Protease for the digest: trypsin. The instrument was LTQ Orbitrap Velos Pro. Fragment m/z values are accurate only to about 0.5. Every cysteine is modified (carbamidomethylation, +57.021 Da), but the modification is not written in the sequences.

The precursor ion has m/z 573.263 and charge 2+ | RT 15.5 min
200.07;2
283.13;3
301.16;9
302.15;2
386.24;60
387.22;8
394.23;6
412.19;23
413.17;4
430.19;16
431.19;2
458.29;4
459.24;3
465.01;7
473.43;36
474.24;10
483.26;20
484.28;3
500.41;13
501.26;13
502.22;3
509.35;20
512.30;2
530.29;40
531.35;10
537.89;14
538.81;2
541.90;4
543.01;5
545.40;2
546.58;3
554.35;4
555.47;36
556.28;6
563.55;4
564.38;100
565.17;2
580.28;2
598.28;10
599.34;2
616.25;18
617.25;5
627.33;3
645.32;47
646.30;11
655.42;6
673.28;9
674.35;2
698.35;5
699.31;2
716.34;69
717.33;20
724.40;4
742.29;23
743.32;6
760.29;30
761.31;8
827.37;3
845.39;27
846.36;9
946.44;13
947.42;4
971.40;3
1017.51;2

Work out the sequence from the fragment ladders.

The precursor ion at m/z 573.263 carries charge 2+, so its neutral mass is 1144.511 Da.

y ladder (C-terminus first), start = water + proton (19.018):
y 386.24: +367.22 = a gap that this step does not resolve
y 530.29: +144.05 = a gap that could be G + S
y 645.32: +115.03 = D
y 716.34: +71.02 = A
y 845.39: +129.05 = E
y 946.44: +101.05 = T
y 1017.51: +71.07 = A
Interval from the last y ion to the full peptide (MH+): 128.01 = a gap that could be K/Q, or A + G

Series: b; read from: N-terminus; start: a proton (1.007):
b 200.07: +199.06 = a gap that could be A + K/Q
b 301.16: +101.09 = T
b 430.19: +129.03 = E
b 501.26: +71.07 = A
b 616.25: +114.99 = D
b 673.28: +57.03 = G
b 760.29: +87.01 = S
b 971.40: +211.11 = a gap that could be N + P
Remaining mass between the last b ion and MH+ - H2O: 156.11 = R

These singly charged ions give only part of the sequence: (128.01 Da)ATEADGS(211.11 Da)R.

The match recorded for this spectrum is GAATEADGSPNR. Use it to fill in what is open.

128.01 Da is GA, whose residues add up to 128.059.
211.11 Da is PN, whose residues add up to 211.096.
Total: 1144.511 Da calculated, 1144.511 Da from the precursor.

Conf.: 0.99
Fragment annotation: b3 = 200.07; b4-H2O = 283.13; b4 = 301.16; y3 = 386.24; y3 isotope = 387.22; b5-H2O = 412.19; b5 = 430.19; b5 isotope = 431.19; y4 or y9++ = 473.43; b6-H2O = 483.26; b6-H2O isotope = 484.28; y10-H2O++ = 500.41; b6 = 501.26; b6 isotope = 502.22; y10++ = 509.35; y5-H2O = 512.30; y5 = 530.29; y5 isotope = 531.35; parent-H2O++ = 564.38; b7-H2O = 598.28; b7-H2O isotope = 599.34; b7 = 616.25; b7 isotope = 617.25; y6-H2O = 627.33; y6 = 645.32; y6 isotope = 646.30; b8-H2O = 655.42; b8 = 673.28; b8 isotope = 674.35; y7-H2O = 698.35; y7 = 716.34; y7 isotope = 717.33; b9-H2O = 742.29; b9-H2O isotope = 743.32; b9 = 760.29; b9 isotope = 761.31; y8-H2O = 827.37; y8 = 845.39; y8 isotope = 846.36; y9 = 946.44; y9 isotope = 947.42; b11 = 971.40; y10 = 1017.51